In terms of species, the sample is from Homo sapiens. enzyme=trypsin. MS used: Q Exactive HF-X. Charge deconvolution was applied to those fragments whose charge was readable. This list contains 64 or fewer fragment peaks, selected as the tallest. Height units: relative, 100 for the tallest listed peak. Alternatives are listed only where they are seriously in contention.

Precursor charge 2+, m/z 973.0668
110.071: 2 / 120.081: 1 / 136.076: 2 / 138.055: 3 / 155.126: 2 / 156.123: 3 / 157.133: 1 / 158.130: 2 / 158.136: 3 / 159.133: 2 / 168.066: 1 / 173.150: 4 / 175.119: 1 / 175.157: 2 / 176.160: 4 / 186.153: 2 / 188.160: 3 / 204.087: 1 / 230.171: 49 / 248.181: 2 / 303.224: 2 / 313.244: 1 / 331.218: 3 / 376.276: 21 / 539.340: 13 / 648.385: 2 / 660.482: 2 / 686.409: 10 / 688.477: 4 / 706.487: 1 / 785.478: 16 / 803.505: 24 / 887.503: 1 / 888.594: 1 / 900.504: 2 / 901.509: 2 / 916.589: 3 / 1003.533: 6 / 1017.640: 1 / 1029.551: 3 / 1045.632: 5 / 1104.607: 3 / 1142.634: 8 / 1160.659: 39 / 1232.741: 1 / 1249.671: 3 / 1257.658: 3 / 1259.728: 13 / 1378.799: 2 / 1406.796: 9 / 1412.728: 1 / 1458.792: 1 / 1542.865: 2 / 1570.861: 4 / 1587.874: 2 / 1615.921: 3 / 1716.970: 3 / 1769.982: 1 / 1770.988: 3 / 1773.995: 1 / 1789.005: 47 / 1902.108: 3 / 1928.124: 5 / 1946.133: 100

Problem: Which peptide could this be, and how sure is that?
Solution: [TMT6plex]-TK[TMT6plex]DIEDVFYK[TMT6plex] (secure, 99%)

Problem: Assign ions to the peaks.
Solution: 120.081 -> Imm-F | 136.076 -> Imm-Y | 230.171 -> intact tag | 303.224 -> a1 | 331.218 -> b1 | 376.276 -> y1 | 539.340 -> y2 | 660.482 -> a2 | 686.409 -> y3 | 688.477 -> b2 | 785.478 -> y4 | 803.505 -> b3 | 888.594 -> a4 | 900.504 -> y5 | 916.589 -> b4 | 1017.640 -> a5 | 1029.551 -> y6 | 1045.632 -> b5 | 1142.634 -> y7 | 1160.659 -> b6 | 1257.658 -> y8 | 1259.728 -> b7 | 1378.799 -> a8 | 1406.796 -> b8

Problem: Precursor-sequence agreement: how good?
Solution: The mass error is +0.7 ppm, as the calculated m/z is 973.0661.

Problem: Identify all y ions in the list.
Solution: y1, y2, y3, y4, y5, y6, y7 and y8.